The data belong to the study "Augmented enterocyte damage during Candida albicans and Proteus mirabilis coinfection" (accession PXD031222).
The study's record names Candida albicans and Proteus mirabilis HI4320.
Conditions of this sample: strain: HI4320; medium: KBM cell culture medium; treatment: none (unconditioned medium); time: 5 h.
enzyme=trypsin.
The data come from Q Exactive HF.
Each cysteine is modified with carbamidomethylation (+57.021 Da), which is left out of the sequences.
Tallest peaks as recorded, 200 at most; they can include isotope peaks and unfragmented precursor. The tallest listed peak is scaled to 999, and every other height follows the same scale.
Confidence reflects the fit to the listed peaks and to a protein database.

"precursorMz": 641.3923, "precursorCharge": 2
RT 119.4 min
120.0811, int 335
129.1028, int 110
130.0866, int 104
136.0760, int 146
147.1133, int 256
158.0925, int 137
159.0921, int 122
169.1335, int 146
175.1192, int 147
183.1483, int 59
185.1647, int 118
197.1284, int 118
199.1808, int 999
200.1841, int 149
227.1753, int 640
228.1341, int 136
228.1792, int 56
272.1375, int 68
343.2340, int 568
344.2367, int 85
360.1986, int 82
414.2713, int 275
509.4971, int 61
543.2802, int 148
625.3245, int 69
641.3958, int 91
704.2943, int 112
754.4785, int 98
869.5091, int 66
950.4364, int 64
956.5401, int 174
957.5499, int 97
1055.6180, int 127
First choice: ILVSDLNLAPVK
How sure: confident
Modified residues: none | Formula: C59H104N14O17 | Mass error: -0.3 ppm | Species: Proteus mirabilis
Ion assignments:
* 147.1133 = y1 +K
* 343.2340 = y3 +PV
* 414.2713 = y4 +A
* 754.4785 = y7 +LNL
* 869.5091 = y8 +D
* 956.5401 = y9 +S
* 1055.6180 = y10 +V
* 227.1753 = b2 +IL
* 129.1028 = y1-18
* 130.0866 = y1-17
* 199.1808 = a2
* 641.3958 = parent(2+)
* 169.1335 = int. PV-28
* 197.1284 = int. PV
* 228.1341 = int. LN
* 200.1841 = a2 M+1
* 228.1792 = b2 M+1
* 344.2367 = y3 M+1
* 957.5499 = y9 M+1